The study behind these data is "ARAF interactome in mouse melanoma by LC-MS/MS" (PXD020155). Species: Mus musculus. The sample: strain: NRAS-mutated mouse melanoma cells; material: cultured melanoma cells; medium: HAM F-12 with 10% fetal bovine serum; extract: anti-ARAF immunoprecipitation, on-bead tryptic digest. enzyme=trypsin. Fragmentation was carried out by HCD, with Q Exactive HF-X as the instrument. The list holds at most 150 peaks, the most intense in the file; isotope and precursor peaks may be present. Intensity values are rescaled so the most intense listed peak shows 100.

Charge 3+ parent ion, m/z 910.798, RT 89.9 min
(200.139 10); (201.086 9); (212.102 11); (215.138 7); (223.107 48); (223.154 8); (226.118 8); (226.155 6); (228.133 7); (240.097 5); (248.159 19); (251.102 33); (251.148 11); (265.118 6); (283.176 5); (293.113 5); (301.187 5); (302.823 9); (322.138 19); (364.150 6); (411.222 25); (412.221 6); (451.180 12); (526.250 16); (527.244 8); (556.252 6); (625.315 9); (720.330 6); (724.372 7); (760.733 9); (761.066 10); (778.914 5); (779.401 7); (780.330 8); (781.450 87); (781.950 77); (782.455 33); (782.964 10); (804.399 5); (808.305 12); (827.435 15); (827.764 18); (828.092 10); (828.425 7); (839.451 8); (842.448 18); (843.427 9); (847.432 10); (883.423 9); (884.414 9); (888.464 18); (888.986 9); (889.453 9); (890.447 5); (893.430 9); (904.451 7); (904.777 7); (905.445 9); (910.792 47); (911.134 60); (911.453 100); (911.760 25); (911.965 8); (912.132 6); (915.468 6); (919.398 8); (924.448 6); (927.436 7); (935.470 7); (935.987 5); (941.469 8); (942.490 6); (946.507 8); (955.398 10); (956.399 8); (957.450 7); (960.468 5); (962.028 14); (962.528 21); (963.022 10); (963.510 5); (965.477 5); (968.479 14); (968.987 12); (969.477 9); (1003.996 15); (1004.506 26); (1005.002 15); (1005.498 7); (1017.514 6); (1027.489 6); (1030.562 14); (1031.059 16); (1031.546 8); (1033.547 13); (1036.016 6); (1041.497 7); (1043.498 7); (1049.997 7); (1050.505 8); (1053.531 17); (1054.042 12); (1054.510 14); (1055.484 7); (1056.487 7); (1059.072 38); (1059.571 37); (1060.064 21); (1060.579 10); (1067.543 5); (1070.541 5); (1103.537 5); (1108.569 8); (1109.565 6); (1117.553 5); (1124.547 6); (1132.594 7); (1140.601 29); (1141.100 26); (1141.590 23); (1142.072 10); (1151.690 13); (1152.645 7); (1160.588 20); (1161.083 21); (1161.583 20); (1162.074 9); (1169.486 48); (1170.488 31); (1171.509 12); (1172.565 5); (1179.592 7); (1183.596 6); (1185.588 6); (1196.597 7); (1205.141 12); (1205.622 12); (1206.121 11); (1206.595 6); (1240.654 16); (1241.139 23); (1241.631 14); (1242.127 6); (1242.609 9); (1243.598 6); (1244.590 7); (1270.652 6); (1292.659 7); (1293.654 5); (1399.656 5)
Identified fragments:
- int. AE, 201.086
- a2, 223.107
- y2, 248.159
- b2, 251.102
- int. YT, 265.118
- int. EY, 293.113
- b3, 322.138
- int. YAE, 364.150
- y3, 411.222
- y3+i, 412.221
- b4, 451.180
- y4, 526.250
- y5, 625.315
- y14^2, 781.450
- y14^2+i, 781.950
- y14^2+2i, 782.455
- y14^2+3i, 782.964
- y22^3, 827.435
- y22^3+i, 827.764
- y22^3+2i, 828.092
- y22^3+3i, 828.425
- precursor^3, 910.792
- precursor^3+i, 911.134
- b8, 955.398
- b8+i, 956.399
- y17^2, 962.028
- y17^2+i, 962.528
- y17^2+2i, 963.022
- b17^2, 968.479
- b17^2+i, 968.987
- b18^2, 1003.996
- b18^2+i, 1004.506
- b18^2+2i, 1005.002
- b18^2+3i, 1005.498
- y18^2, 1030.562
- y18^2+i, 1031.059
- b19^2, 1053.531
- y19^2, 1059.072
- y19^2+i, 1059.571
- y19^2+2i, 1060.064
- y10, 1108.569
- y10+i, 1109.565
- y20^2, 1140.601
- y20^2+i, 1141.100
- b21^2, 1160.588
- b21^2+i, 1161.083
- b21^2+2i, 1161.583
- b10, 1169.486
- b10+i, 1170.488
- y21-NH3^2, 1196.597
- y22^2, 1240.654
Candidate: SYAEYGHFVDIRIAALEAVVDYTK [0.99]
Mods: none
Calculated mass: 2729.3701 Da
Explained intensity: 55%
Protein: Transcription initiation factor TFIID subunit 2 (Taf2, Q8C176)
Protein positions: 866-889
Species: Mus musculus
Observed mass: 2729.372 Da
Order not shown by the fragments: S1-Y2, V9-D10, I11-A14, A15-E17, T23-K24